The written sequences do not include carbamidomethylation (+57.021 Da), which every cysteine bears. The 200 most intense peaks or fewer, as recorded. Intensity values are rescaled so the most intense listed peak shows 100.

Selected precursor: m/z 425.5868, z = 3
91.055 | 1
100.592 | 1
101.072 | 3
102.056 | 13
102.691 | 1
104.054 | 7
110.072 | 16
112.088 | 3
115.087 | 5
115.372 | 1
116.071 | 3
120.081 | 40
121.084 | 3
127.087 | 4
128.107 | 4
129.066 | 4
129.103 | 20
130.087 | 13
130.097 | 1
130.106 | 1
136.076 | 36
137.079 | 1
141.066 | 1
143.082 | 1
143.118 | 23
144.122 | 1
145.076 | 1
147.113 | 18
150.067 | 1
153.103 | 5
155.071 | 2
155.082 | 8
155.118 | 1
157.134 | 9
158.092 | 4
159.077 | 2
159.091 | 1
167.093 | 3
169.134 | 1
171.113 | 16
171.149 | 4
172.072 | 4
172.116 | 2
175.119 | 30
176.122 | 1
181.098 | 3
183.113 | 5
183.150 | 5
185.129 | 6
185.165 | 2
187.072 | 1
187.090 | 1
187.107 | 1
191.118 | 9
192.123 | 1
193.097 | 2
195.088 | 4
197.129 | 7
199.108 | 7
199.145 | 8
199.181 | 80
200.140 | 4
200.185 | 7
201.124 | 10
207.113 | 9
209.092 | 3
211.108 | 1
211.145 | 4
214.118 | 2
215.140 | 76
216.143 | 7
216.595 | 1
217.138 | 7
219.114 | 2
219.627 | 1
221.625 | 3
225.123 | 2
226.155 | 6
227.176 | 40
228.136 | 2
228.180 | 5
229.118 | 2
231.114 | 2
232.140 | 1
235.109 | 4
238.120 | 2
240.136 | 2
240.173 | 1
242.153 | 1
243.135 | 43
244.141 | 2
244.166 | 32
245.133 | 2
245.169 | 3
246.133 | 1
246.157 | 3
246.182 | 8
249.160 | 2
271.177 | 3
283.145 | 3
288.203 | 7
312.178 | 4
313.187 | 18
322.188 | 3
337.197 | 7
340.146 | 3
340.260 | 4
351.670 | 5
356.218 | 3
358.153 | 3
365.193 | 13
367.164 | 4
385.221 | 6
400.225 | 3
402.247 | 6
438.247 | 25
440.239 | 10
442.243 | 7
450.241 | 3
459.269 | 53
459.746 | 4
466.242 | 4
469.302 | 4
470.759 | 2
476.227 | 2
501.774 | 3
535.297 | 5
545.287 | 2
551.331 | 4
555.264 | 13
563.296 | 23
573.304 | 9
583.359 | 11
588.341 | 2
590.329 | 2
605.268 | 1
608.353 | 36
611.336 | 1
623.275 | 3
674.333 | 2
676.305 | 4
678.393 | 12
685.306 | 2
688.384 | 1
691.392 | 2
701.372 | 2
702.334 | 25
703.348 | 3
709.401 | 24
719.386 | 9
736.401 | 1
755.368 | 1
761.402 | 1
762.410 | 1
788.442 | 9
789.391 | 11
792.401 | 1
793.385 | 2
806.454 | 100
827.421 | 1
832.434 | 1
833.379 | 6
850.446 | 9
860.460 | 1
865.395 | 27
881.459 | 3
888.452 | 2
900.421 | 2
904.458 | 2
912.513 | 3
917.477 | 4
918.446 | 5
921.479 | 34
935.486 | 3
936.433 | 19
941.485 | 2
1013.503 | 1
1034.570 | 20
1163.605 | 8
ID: LLIEPTGLGHPK
Est. probability: 99%
Modified residues: none
Error: -0.7 ppm
Observed mass: 1273.739 Da
Peak identities:
- 102.06: immonium E
- 110.07: immonium H
- 129.10: y1-H2O
- 130.09: y1-NH3
- 130.11: y1-H2O iso1
- 147.11: y1
- 191.12: y3++
- 199.18: a2
- 200.19: a2 iso1
- 219.63: y4++
- 226.16: y2-H2O
- 227.18: b2
- 228.14: int(GLG)
- 228.18: b2 iso1
- 244.17: y2
- 245.17: y2 iso1
- 340.26: b3
- 356.22: int(LIE)
- 365.19: int(GLGH)
- 438.25: y4
- 469.30: b4
- 551.33: y5
- 563.30: int(PTGLGH)
- 608.35: y6
- 691.39: y7-H2O
- 709.40: y7
- 788.44: y8-H2O
- 806.45: y8
- 917.48: y9-H2O

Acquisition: The specimen is from Enterobacter cloacae. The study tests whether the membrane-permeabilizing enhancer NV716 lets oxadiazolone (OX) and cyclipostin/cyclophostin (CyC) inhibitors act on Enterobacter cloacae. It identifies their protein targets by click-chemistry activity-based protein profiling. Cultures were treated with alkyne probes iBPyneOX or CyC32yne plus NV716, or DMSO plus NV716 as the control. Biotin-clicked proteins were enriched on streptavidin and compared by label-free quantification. Sample conditions: strain: ATCC 23355; material: cell lysate; extract: streptavidin enrichment of click-labelled proteins. Peptides were produced with trypsin as the protease. Instrument used: Q Exactive Plus. The software merged each recognised isotope cluster into one peak at charge 1.